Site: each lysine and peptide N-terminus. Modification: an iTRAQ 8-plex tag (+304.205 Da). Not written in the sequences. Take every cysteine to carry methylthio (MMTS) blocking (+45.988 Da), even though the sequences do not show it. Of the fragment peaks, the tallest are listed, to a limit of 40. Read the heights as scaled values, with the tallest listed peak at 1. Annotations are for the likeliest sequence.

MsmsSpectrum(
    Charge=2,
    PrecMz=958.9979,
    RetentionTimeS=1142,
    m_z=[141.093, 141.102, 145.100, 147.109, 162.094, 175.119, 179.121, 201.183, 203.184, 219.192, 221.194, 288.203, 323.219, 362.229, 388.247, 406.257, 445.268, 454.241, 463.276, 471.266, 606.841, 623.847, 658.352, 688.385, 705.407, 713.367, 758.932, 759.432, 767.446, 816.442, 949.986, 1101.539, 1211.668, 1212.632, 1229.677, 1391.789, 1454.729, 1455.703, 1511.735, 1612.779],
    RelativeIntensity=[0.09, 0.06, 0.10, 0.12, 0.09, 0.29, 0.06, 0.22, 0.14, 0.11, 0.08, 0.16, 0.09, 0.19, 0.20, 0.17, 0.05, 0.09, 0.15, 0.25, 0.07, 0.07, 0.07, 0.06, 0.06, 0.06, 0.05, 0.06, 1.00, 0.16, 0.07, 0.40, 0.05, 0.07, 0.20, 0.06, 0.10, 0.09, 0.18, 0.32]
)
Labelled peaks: 175.12 is y1+; 406.26 is b1+; 445.27 is b2-H2O+; 454.24 is y4-NH3+; 463.28 is b2+; 471.27 is y4+; 688.39 is b4+; 713.37 is y6+; 816.44 is b5+; 949.99 is precursor-H2O++; 1101.54 is y9+; 1454.73 is y12+; 1511.74 is y13+
Likeliest peptide: TGPQQPYQNQPAQR
Chance of being right: 99%
Mods: only the fixed ones; Formula: C75[13C]7H129N26[15N]O26; Precursor error: +0.3 ppm; Matched intensity: 34%; Backbone bonds with an ion: 7 of 13; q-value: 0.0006; Observed mass: 1915.981 Da

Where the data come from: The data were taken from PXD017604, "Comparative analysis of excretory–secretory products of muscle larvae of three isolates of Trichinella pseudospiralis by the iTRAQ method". Species: Trichinella pseudospiralis. Recorded for this sample: material: excretory-secretory products of muscle larvae; time: muscle larva stage; isolates mixed: USA, Australia, Russia (2 channels each). The digestion used trypsin. Instrument used: Q Exactive.